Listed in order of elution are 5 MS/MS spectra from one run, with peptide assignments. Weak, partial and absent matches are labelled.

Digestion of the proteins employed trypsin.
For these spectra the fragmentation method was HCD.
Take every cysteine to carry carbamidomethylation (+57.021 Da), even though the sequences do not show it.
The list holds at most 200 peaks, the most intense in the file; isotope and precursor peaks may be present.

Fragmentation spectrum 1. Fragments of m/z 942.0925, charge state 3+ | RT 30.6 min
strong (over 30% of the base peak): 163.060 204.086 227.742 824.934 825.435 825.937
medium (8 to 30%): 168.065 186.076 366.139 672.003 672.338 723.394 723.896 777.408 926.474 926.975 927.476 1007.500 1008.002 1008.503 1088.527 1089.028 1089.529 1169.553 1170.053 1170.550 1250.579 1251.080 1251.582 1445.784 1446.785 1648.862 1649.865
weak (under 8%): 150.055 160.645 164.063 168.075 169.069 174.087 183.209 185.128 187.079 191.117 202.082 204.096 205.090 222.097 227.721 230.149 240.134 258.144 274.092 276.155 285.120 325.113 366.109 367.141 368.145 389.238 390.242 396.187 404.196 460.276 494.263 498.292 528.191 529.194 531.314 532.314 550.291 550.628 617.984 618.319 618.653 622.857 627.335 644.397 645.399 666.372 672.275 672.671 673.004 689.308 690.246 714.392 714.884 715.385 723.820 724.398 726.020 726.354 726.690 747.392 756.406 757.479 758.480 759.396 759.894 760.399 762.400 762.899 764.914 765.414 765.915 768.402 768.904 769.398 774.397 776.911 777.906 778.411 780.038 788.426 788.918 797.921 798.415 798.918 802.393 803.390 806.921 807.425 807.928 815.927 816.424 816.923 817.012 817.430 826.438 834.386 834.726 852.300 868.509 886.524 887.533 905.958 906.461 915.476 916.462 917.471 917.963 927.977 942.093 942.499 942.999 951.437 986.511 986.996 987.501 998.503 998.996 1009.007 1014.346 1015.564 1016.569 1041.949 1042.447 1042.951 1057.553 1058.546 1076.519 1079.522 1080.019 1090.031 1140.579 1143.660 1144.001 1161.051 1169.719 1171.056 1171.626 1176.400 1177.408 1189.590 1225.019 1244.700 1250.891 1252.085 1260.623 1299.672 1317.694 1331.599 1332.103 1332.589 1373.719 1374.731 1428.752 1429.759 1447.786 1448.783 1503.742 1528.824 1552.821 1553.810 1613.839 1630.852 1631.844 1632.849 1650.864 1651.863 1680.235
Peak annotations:
y2+	276.155
y3+	389.238
y4+	460.276
y5+	531.314
y6+	644.397
y7+	757.479
y8+	886.524
y9+	1015.564
y10+	1143.660
y11+	1244.700
y12++	666.372
b2+	202.082
b6+	689.308
b7+	802.393
b8+	915.476
b9+	986.511
b10+	1057.553
b12+	1299.672
y2-H2O+	258.144
a7+	774.397
HexNAc-2H2O	168.065
HexNAc-H2O	186.076
HexNAc	204.086
HexHexNAc	366.139
Hex2HexNAc	528.191
Y1+++	550.291
Y2+++	617.984
Y3+++	672.003
Y0++	723.394
Y4+++	726.020
Y1++	824.934
Y2++	926.474
Y3++	1007.500
Y4++	1088.527
Y5++	1169.553
Y0+	1445.784
Y1+	1648.862
parent+++	942.093
internal-LA	185.128
internal-TK	230.149
HexNAc-2H2O M+1	169.069
HexNAc-H2O M+1	187.079
HexNAc M+1	205.090
HexHexNAc M+1	367.141
HexHexNAc M+2	368.145
y3+ M+1	390.242
Hex2HexNAc M+1	529.194
y5+ M+1	532.314
Y1+++ M+1	550.628
Y2+++ M+1	618.319
Y2+++ M+2	618.653
y6+ M+1	645.399
Y3+++ M+1	672.338
Y3+++ M+2	672.671
Y3+++ M+3	673.004
Y0++ M+1	723.896
Y0++ M+2	724.398
Y4+++ M+1	726.354
Y4+++ M+2	726.690
y7+ M+1	758.480
b7+ M+1	803.390
Y1++ M+1	825.435
Y1++ M+2	825.937
Y1++ M+3	826.438
y8+ M+1	887.533
Y2++ M+1	926.975
Y2++ M+2	927.476
Y2++ M+3	927.977
Y3++ M+1	1008.002
Y3++ M+2	1008.503
Y3++ M+3	1009.007
y9+ M+1	1016.569
Y4++ M+1	1089.028
Y4++ M+2	1089.529
Y4++ M+3	1090.031
Y5++ M+1	1170.053
Y5++ M+2	1170.550
Y5++ M+3	1171.056
Y0+ M+1	1446.785
Y0+ M+2	1447.786
Y0+ M+3	1448.783
Y1+ M+1	1649.865
Y1+ M+2	1650.864
Y1+ M+3	1651.863
Peptide: N[Glycan:HexNAc2Hex6]STKEEILAALEK
Conf.: 90%
Molecular formula: C114H194N18O63
Precursor mass error: +0.9 ppm

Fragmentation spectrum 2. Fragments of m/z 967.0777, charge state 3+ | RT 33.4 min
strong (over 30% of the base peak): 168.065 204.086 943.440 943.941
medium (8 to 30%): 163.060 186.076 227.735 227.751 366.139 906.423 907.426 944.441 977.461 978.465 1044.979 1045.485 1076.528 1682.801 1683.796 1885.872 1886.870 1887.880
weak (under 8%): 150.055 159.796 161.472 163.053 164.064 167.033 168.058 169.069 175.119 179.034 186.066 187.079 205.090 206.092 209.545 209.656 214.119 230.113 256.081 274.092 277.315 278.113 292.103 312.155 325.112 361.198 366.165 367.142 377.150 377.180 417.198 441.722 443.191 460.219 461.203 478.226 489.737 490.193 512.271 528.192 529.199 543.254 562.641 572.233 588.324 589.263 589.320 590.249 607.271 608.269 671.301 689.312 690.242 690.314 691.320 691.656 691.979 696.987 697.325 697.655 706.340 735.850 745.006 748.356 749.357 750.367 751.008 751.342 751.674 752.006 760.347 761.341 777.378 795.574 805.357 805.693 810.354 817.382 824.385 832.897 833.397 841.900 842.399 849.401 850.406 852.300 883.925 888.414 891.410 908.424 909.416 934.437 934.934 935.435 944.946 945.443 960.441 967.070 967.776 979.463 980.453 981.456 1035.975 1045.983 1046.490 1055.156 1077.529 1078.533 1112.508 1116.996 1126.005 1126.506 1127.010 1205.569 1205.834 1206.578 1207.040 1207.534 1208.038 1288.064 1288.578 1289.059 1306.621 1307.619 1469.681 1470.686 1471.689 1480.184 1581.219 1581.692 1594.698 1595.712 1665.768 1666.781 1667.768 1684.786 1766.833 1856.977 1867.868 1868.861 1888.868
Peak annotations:
y1+	175.119
y2+	361.198
y4+	588.324
y5+	748.356
y6+	849.401
y7+	906.423
y8+	977.461
y9+	1076.528
y10+	1205.569
y11+	1306.621
y12+	1469.681
b2+	214.119
b3+	377.180
b4+	478.226
b5+	607.271
b6+	706.340
b7+	777.378
y7-H2O+	888.414
y8-NH3+	960.441
b4-H2O+	460.219
b4-NH3+	461.203
b5-H2O+	589.263
b5-NH3+	590.249
b6-NH3+	689.312
b7-NH3+	760.347
HexNAc-2H2O	168.065
HexNAc-H2O	186.076
HexNAc	204.086
HexHexNAc	366.139
Hex2HexNAc	528.192
Y2+++	696.987
Y3+++	751.008
Y0++	841.900
Y1++	943.440
Y2++	1044.979
Y3++	1126.005
Y4++	1207.040
Y5++	1288.064
Y0+	1682.801
Y1+	1885.872
parent+++	967.070
internal-AGT	230.113
internal-NY	278.113
HexNAc-2H2O M+1	169.069
HexNAc-H2O M+1	187.079
HexNAc M+1	205.090
HexNAc M+2	206.092
HexHexNAc M+1	367.142
Hex2HexNAc M+1	529.199
b5+ M+1	608.269
Y2+++ M+1	697.325
Y2+++ M+2	697.655
y5+ M+1	749.357
y5+ M+2	750.367
Y3+++ M+1	751.342
Y3+++ M+2	751.674
Y3+++ M+3	752.006
Y0++ M+1	842.399
y6+ M+1	850.406
y7+ M+1	907.426
y7+ M+2	908.424
Y1++ M+1	943.941
Y1++ M+2	944.441
Y1++ M+3	944.946
y8+ M+1	978.465
y8+ M+2	979.463
Y2++ M+1	1045.485
Y2++ M+2	1045.983
Y2++ M+3	1046.490
y9+ M+1	1077.529
y9+ M+2	1078.533
Y3++ M+1	1126.506
Y3++ M+2	1127.010
y10+ M+1	1206.578
Y4++ M+1	1207.534
Y4++ M+2	1208.038
y11+ M+1	1307.619
y12+ M+1	1470.686
y12+ M+2	1471.689
Y0+ M+1	1683.796
Y0+ M+2	1684.786
Y1+ M+1	1886.870
Y1+ M+2	1887.880
Y1+ M+3	1888.868
Peptide: VNYTEVAGTCNLWR carrying about 1216 Da of N-glycan of unsettled composition
Conf.: 90%

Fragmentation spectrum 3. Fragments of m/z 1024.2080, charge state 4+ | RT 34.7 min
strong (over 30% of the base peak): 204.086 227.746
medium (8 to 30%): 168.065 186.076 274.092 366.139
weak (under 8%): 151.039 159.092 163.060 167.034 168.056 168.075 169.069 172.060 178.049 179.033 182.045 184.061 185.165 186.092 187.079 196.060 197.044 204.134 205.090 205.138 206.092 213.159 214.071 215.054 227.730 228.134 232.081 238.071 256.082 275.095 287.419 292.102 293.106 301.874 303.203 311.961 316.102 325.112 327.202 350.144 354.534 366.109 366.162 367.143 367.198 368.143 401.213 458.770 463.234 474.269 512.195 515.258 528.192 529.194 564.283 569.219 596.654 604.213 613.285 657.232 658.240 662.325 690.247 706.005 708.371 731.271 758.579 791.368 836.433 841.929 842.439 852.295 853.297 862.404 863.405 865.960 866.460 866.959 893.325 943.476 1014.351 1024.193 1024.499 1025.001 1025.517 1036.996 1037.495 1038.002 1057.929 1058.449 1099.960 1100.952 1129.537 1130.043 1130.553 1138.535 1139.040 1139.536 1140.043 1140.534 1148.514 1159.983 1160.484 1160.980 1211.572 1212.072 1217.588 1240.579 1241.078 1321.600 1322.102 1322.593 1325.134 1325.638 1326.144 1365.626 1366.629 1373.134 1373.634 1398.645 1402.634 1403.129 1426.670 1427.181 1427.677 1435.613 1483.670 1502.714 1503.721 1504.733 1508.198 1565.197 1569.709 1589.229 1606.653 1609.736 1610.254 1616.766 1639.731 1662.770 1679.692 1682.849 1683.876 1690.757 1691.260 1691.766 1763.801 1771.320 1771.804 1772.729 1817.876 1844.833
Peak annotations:
y3+	401.213
y4+	515.258
y5+	662.325
y7+	862.404
y13+	1502.714
y14+	1616.766
HexNAc-2H2O	168.065
HexNAc-H2O	186.076
HexNAc	204.086
HexHexNAc	366.139
HexHexNAcFuc	512.195
Hex2HexNAc	528.192
Y1++	1325.134
Y2++	1426.670
internal-VL-CO	185.165
internal-VL	213.159
internal-LN	228.134
internal-VLN	327.202
HexNAc-2H2O M+1	169.069
HexNAc-H2O M+1	187.079
HexNAc M+1	205.090
HexNAc M+2	206.092
HexHexNAc M+1	367.143
HexHexNAc M+2	368.143
Hex2HexNAc M+1	529.194
y7+ M+1	863.405
Y1++ M+1	1325.638
Y1++ M+2	1326.144
Y2++ M+1	1427.181
Y2++ M+2	1427.677
y13+ M+1	1503.721
y13+ M+2	1504.733
Peptide: SDVLNTSLNPTSQQVAEFNPER carrying about 1648 Da of N-glycan of unsettled composition
Conf.: 90%

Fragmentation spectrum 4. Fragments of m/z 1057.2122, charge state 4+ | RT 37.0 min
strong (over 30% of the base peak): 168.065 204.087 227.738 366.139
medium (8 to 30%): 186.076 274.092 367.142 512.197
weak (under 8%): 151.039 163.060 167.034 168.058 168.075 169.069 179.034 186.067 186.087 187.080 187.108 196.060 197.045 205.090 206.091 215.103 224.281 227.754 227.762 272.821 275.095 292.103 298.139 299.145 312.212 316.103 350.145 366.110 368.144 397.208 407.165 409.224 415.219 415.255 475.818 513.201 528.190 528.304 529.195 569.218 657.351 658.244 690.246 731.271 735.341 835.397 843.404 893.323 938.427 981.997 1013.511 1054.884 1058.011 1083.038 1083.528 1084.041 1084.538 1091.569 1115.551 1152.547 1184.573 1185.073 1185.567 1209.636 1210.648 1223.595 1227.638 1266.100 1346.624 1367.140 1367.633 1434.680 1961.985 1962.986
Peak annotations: none
Peptide: unknown

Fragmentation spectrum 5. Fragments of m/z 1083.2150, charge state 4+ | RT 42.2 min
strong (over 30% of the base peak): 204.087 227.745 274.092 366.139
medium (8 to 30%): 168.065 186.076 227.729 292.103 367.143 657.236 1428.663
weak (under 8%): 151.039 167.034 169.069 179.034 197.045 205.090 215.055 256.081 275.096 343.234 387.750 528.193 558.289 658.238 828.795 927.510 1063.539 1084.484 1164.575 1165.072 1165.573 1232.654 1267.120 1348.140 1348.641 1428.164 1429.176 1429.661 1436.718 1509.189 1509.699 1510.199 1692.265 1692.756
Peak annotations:
y3+	343.234
y8+	927.510
y11+	1232.654
y13+	1436.718
b5+	558.289
HexNAc-2H2O	168.065
HexNAc-H2O	186.076
HexNAc	204.087
NeuAc-H2O	274.092
NeuAc	292.103
HexHexNAc	366.139
Hex2HexNAc	528.193
HexHexNAcNeuAc	657.236
Y1++	1164.575
Y4++	1428.164
Y5++	1509.189
HexNAc-2H2O M+1	169.069
HexNAc M+1	205.090
NeuAc-H2O M+1	275.096
HexHexNAc M+1	367.143
HexHexNAcNeuAc M+1	658.238
Y1++ M+1	1165.072
Y1++ M+2	1165.573
Y4++ M+1	1428.663
Y4++ M+2	1429.176
Y5++ M+1	1509.699
Y5++ M+2	1510.199
Peptide: LTN[Glycan:HexNAc4Hex5NeuAc2]QTMGFSFAVEQDIPVK
Conf.: 90%
Molecular formula: C179H285N29O91S
Precursor mass error: +0.5 ppm